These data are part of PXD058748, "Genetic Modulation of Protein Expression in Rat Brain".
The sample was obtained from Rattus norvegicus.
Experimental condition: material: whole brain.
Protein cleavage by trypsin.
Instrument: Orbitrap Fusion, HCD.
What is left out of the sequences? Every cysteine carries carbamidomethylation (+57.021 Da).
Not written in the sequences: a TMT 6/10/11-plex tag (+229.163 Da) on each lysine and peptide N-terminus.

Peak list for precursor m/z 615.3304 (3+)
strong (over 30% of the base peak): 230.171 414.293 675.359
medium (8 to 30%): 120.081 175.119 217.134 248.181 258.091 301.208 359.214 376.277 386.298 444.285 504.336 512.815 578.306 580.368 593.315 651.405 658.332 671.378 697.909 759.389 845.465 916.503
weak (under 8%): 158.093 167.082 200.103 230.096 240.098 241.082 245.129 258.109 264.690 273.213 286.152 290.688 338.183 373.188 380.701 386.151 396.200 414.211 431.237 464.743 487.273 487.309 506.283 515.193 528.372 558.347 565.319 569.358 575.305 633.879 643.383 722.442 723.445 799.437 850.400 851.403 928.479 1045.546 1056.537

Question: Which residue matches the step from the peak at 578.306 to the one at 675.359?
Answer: With a residue mass of 97.053, proline (P) matches the gap of 97.053.

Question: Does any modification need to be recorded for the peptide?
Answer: Nope.

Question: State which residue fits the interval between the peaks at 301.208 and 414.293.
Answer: For a gap of 113.085, the match is leucine or isoleucine (L/I), with residue mass 113.084.

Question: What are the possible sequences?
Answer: AIPCQEAGLPFQQR 0.99

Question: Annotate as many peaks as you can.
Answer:
175.119,y1 +R
431.237,y3 +QQ
578.306,y4 +F
675.359,y5 +P
338.183,y5++
845.465,y7 +GL
916.503,y8 +A
1045.546,y9 +E
301.208,b1 +A
414.293,b2 +I
671.378,b4 +PC
799.437,b5 +Q
928.479,b6 +E
1056.537,b8 +AG
158.093,y1-NH3
286.152,y2-NH3
414.211,y3-NH3
658.332,y5-NH3
273.213,a1
386.298,a2
643.383,a4
217.134,internal-PF-CO
230.096,internal-PC-CO
240.098,internal-QE-H2O
245.129,internal-PF
258.091,internal-PC
258.109,internal-QE
373.188,internal-PFQ
386.151,internal-PCQ
515.193,internal-PCQE
120.081,imm(F)
230.171,cleaved tag
Probable co-eluting peptide: EFSPCAQAAFQK [z=3] - y1 376.277, y2 504.336, b2 506.283, b3 593.315, y3 651.405, y4 722.442, b5 850.400